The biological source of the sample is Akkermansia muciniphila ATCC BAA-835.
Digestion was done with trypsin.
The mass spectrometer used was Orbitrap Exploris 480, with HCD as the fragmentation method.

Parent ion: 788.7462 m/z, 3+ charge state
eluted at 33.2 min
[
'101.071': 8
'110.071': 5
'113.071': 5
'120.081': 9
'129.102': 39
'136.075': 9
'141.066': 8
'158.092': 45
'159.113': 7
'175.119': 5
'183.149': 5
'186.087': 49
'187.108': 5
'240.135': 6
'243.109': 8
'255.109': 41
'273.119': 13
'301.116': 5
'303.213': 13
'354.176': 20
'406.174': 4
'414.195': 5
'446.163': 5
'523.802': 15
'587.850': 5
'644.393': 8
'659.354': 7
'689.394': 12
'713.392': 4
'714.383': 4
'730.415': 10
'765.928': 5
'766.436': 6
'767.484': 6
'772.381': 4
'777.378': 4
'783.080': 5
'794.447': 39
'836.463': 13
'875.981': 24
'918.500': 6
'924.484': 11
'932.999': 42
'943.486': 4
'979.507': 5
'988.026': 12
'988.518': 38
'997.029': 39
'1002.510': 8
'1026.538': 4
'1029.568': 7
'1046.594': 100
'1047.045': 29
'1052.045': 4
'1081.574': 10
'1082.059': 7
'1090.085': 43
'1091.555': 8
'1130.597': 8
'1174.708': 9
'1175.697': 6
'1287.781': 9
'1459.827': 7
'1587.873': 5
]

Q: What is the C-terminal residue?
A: Lysine [K].

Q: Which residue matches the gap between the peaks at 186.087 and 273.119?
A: Gap of 87.032 observed, consistent with residue mass 87.032 for serine (S).

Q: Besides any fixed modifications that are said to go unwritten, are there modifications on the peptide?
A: None.

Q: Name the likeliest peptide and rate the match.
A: NASVQNYGAGDLKPLFSAIDRK
Match probability: 99%

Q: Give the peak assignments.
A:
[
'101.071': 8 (immonium Q)
'110.071': 5 (unassigned)
'113.071': 5 (unassigned)
'120.081': 9 (immonium F)
'129.102': 39 (y1-H2O)
'136.075': 9 (immonium Y)
'141.066': 8 (unassigned)
'158.092': 45 (a2)
'159.113': 7 (int(SV-CO))
'175.119': 5 (unassigned)
'183.149': 5 (unassigned)
'186.087': 49 (b2)
'187.108': 5 (int(SV))
'240.135': 6 (unassigned)
'243.109': 8 (int(QN))
'255.109': 41 (b3-H2O)
'273.119': 13 (b3)
'301.116': 5 (int(GAGD))
'303.213': 13 (y2)
'354.176': 20 (b4-H2O)
'406.174': 4 (int(QNY))
'414.195': 5 (unassigned)
'446.163': 5 (unassigned)
'523.802': 15 (y9(2+))
'587.850': 5 (y10(2+))
'644.393': 8 (y11(2+))
'659.354': 7 (unassigned)
'689.394': 12 (y6)
'713.392': 4 (unassigned)
'714.383': 4 (unassigned)
'730.415': 10 (y13(2+))
'765.928': 5 (y14(2+))
'766.436': 6 (y14(2+) isotope)
'767.484': 6 (unassigned)
'772.381': 4 (unassigned)
'777.378': 4 (unassigned)
'783.080': 5 (precursor-NH3(3+))
'794.447': 39 (y15(2+))
'836.463': 13 (y7)
'875.981': 24 (y16(2+))
'918.500': 6 (unassigned)
'924.484': 11 (y17-NH3(2+))
'932.999': 42 (y17(2+))
'943.486': 4 (unassigned)
'979.507': 5 (unassigned)
'988.026': 12 (y18-H2O(2+))
'988.518': 38 (y18-NH3(2+))
'997.029': 39 (y18(2+))
'1002.510': 8 (unassigned)
'1026.538': 4 (unassigned)
'1029.568': 7 (y9-NH3)
'1046.594': 100 (y9)
'1047.045': 29 (unassigned)
'1052.045': 4 (unassigned)
'1081.574': 10 (y20-NH3(2+))
'1082.059': 7 (unassigned)
'1090.085': 43 (y20(2+))
'1091.555': 8 (unassigned)
'1130.597': 8 (unassigned)
'1174.708': 9 (unassigned)
'1175.697': 6 (unassigned)
'1287.781': 9 (y11)
'1459.827': 7 (y13)
'1587.873': 5 (y15)
]

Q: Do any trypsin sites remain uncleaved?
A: Missed cleavages: 1; C-terminal to R21.